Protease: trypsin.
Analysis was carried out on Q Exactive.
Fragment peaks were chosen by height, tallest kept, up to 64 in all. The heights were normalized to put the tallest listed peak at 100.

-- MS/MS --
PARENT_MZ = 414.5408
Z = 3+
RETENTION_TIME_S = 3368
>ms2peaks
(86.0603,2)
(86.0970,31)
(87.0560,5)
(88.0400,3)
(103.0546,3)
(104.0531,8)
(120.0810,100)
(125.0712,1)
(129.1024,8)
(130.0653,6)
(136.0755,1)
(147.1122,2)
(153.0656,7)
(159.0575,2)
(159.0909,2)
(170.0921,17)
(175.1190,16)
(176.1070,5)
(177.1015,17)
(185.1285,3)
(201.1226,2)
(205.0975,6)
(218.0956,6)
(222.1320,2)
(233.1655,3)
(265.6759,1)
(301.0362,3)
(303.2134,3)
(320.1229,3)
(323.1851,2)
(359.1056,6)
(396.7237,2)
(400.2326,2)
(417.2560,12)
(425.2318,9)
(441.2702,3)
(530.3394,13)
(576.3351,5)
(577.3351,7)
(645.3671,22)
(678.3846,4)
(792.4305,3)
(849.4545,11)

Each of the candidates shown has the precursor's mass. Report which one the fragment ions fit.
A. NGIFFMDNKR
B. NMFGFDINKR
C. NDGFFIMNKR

It is B, NMFGFDINKR. Matched b and y ions per candidate: 3 for A, 11 for B and 3 for C.

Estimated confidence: 0.99
Ions assigned:
86.0970,Imm-L/I
87.0560,a1
88.0400,Imm-D
104.0531,Imm-M
120.0810,Imm-F
175.1190,y1
177.1015,int(FG-CO)
205.0975,int(FG)
218.0956,a2
265.6759,y4++
303.2134,y2
320.1229,int(GFD)
323.1851,y5++
396.7237,y6++
400.2326,y3-NH3
417.2560,y3
425.2318,y7++
530.3394,y4
645.3671,y5
792.4305,y6
849.4545,y7